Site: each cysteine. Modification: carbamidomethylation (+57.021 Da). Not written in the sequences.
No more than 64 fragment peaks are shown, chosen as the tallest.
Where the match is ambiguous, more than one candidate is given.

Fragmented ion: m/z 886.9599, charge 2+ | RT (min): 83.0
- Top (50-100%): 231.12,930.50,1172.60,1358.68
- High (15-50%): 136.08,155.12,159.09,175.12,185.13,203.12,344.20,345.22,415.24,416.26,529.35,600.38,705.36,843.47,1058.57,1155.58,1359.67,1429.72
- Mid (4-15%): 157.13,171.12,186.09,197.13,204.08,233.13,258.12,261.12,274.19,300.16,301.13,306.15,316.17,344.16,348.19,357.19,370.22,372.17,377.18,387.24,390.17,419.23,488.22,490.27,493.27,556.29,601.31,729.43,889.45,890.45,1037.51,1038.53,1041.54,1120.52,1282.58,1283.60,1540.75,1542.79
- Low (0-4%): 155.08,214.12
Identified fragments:
175.12: y(1)+ +R
274.19: y(2)+ +V
345.22: y(3)+ +A
416.26: y(4)+ +A
529.35: y(5)+ +L
600.38: y(6)+ +A
729.43: y(7)+ +E
843.47: y(8)+ +N
930.50: y(9)+ +S
1058.57: y(10)+ +Q
1172.60: y(11)+ +N
1358.68: y(12)+ +W
1429.72: y(13)+ +A
1542.79: y(14)+ +I
231.12: b(2)+ +VM
344.20: b(3)+ +I
415.24: b(4)+ +A
601.31: b(5)+ +W
1041.54: y(10)-NH3+
1155.58: y(11)-NH3+
203.12: a(2)+
387.24: a(4)+
157.13: int(IA-CO)
185.13: int(IA)
258.12: int(AW)
301.13: int(WN)
316.17: int(MIA)
372.17: int(AWN)
159.09: immonium W
Peptide candidates:
  VMIAWNQSNEALAAVR (confidence 0.99)
Modifications: none
Formula: C77H125N23O23S
Monoisotopic mass: 1771.9039 Da
Mass error: +0.7 ppm
Bonds covered: 14 of 15
Protein's organism: Paracoccus denitrificans

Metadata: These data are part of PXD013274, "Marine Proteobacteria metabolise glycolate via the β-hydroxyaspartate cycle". Organism: Paracoccus denitrificans PD1222. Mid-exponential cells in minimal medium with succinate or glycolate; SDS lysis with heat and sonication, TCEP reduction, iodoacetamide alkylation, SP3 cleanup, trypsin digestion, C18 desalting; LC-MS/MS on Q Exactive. Sample details: strain: PD1222; material: cells; time: mid-exponential phase; extract: SDS lysate, tryptic peptides (SP3). Protein digestion was performed with trypsin. Data were collected on Q Exactive.